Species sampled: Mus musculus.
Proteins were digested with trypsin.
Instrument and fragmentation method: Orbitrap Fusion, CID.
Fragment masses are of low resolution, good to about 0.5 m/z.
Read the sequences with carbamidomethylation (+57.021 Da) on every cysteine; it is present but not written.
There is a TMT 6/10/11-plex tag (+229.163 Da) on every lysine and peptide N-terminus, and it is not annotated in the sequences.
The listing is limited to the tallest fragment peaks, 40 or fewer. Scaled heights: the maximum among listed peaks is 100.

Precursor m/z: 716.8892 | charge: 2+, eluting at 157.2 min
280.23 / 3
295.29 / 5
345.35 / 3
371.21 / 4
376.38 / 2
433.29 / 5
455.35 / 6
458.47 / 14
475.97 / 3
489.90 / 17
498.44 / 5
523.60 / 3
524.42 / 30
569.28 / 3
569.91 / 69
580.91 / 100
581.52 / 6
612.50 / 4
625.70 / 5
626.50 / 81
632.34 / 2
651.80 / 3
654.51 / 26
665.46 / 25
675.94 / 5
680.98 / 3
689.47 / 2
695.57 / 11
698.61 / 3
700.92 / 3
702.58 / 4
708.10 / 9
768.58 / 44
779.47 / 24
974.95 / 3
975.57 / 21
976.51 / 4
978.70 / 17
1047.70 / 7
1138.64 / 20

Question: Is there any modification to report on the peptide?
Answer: No.

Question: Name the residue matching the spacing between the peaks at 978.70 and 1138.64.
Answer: Spacing 159.94 -> cysteine (C) with carbamidomethylation, residue mass 160.03.

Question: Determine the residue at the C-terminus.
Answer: The residue is tyrosine (Y).

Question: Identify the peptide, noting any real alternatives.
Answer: DIPVNPLCIY (prob. 0.99)

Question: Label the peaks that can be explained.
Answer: y2 295.29; b1 345.35; y3 455.35; b2 458.47; a4 626.50; b4 654.51; y5 665.46; prec-18^2+ 708.10; b5 768.58; y6 779.47; y8 975.57; y8 isotope 976.51; b7 978.70; b8 1138.64

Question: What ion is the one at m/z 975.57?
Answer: At m/z 975.57 the ion is y8, which denotes the last 8 residues (PVNPLCIY), charge 1+.

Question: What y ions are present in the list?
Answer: y2, y3, y5, y6 and y8.

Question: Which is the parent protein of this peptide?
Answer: Antithrombin-III (Serpinc1, P32261), residues 47 to 56.